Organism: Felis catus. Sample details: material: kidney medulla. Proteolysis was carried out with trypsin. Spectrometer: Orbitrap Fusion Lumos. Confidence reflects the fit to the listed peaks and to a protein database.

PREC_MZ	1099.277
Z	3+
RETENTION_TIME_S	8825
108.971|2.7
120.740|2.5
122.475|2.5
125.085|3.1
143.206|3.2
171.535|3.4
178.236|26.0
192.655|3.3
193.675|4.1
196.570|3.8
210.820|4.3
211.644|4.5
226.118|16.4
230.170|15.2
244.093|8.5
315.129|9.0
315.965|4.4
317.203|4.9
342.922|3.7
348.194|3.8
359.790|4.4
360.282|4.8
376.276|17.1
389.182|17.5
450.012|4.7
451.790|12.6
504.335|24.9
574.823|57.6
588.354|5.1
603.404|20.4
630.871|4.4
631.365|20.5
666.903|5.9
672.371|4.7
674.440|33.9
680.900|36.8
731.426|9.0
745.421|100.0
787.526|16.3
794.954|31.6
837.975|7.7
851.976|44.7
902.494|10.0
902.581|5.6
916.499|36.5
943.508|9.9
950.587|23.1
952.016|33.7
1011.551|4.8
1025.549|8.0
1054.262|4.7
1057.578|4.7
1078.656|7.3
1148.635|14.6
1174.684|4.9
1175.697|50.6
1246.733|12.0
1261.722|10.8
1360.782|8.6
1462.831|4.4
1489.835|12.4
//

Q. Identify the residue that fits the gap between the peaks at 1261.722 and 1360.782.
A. The gap comes to 99.060. The residue that fits is valine (V), residue mass 99.068.

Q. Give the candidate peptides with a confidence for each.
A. [TMT6plex]-SLK[TMT6plex]DMDLVEVNEAFAPQYLAVQK[TMT6plex]
Estimated confidence: 0.99

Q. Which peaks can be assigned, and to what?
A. 226.12 = PQ internal, 230.17 = cleaved tag, 244.09 = NE internal, 315.13 = NEA internal, 317.20 = b1+, 348.19 = YLA internal, 376.28 = y1+, 389.18 = PQY internal, 451.79 = b4++, 504.34 = y2+, 574.82 = b6++, 588.35 = y8++, 603.40 = y3+, 631.37 = b7++, 672.37 = PQYLAV internal, 674.44 = y4+, 680.90 = b8++, 745.42 = b9++, 787.53 = y5+, 794.95 = b10++, 851.98 = b11++, 916.50 = b12++, 943.51 = b13-NH3++, 950.59 = y6+, 952.02 = b13++, 1025.55 = b14++, 1078.66 = y7+, 1148.64 = b6+, 1175.70 = y8+, 1246.73 = y9+, 1261.72 = b7+, 1360.78 = b8+, 1489.84 = b9+

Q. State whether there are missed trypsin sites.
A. 1 (after K3).

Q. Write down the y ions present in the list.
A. y1, y2, y3, y4, y5, y6, y7, y8 and y9.

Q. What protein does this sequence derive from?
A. Acetyl-CoA acyltransferase 2 (ACAA2, A0ABI7Y556), residues 310 to 332.

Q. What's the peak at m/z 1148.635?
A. At m/z 1148.635: b6+, corresponding to the first 6 residues (SLKDMD), charge 1+.